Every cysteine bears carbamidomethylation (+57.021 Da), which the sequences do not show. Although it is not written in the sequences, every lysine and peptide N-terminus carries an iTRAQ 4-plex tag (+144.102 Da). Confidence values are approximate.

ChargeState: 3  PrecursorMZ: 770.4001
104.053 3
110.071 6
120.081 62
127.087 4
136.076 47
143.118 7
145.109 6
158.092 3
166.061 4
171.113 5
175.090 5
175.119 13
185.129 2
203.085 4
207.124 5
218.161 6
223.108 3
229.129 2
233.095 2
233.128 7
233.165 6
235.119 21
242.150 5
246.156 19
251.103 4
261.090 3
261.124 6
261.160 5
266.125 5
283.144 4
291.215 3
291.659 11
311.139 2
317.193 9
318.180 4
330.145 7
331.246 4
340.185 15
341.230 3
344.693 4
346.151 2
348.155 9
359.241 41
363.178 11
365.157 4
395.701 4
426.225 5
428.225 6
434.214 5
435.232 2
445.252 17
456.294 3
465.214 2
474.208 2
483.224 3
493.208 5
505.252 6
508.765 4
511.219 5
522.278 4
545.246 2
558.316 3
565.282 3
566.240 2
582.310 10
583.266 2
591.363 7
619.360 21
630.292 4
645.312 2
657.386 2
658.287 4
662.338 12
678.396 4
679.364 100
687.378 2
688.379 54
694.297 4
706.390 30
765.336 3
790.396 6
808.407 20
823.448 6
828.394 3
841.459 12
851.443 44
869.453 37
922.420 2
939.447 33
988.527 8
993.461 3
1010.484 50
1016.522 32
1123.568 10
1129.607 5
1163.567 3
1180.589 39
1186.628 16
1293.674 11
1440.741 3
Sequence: TLPYSYFLGIAMEPHQAAR (99%)
PTMs: only the fixed ones
Chemical formula: C104[13C]3H161N26[15N]O28S
Monoisotopic mass: 2308.1796 Da
Precursor mass error: -0.5 ppm
Backbone bonds with an ion: 17 of 18
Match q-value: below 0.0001
From protein: Angiotensin-converting enzyme-like protein Ace3 (Ace3, D0G895)
Protein positions: 679-697
Measured neutral mass: 2308.178 Da
Ion assignments:
y(1): 175.119
y(3): 317.193
y(4): 445.252
y(5): 582.310
y(5)^2: 291.659
y(6): 679.364
y(6)^2: 340.185
y(7): 808.407
y(8): 939.447
y(9): 1010.484
y(10): 1123.568
y(11): 1180.589
y(12): 1293.674
y(13): 1440.741
b(1): 246.156
b(2): 359.241
b(3): 456.294
b(4): 619.360
b(5): 706.390
b(6): 869.453
b(7): 1016.522
b(8): 1129.607
b(9): 1186.628
y(1)-NH3: 158.092
y(2)-NH3: 229.129
y(4)-NH3: 428.225
y(5)-NH3: 565.282
y(5)-NH3^2: 283.144
y(6)-NH3: 662.338
y(7)-H2O: 790.396
y(7)-H2O^2: 395.701
y(8)-NH3: 922.420
y(9)-NH3: 993.461
y(11)-NH3: 1163.567
b(2)-H2O: 341.230
b(5)-H2O: 688.379
b(6)-H2O: 851.443
a(1): 218.161
a(2): 331.246
a(4): 591.363
a(5): 678.396
a(6): 841.459
a(7): 988.527
int(LG-CO): 143.118
int(LG): 171.113
int(AM-CO): 175.090
int(IA): 185.129
int(AM): 203.085
int(PH-CO): 207.124
int(YS-CO): 223.108
int(ME-CO): 233.095
int(PY-CO): 233.128
int(FL-CO): 233.165
int(PH): 235.119
int(GIA): 242.150
int(YS): 251.103
int(ME): 261.090
int(PY): 261.124
int(FL): 261.160
int(HQ): 266.125
int(YF): 311.139
int(FLG): 318.180
int(PYS-H2O): 330.145
int(PYS): 348.155
int(PHQ): 363.178
int(PHQA): 434.214
int(PHQAA): 505.252
int(PYSY): 511.219
int(PYSYF): 658.287
imm. M: 104.053
imm. H: 110.071
imm. F: 120.081
imm. Y: 136.076
cleaved tag: 145.109

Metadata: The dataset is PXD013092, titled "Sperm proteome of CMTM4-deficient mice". Species: Mus musculus. Conditions of this sample: material: sperm; itraq mix: Cmtm4 knockout and wild type. Digested with trypsin. The data come from Q Exactive.